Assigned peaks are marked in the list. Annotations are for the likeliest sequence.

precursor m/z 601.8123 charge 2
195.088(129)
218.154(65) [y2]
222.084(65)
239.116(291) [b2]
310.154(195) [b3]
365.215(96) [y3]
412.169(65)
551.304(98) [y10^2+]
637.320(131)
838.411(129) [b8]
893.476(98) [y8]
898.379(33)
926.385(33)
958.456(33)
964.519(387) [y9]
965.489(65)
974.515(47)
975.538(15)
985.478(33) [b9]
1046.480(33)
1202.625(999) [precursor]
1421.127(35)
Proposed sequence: THAEISQAFAK (99%)
Elemental formula: C53H83N15O17 | Theoretical neutral mass: 1201.6091 Da | Intensity explained: 78% | Cleavages seen: 5 of 10 | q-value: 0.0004 | Measured neutral mass: 1201.610 Da | Order taken from the database: E4-A8, A10-K11

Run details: Proteolysis: trypsin.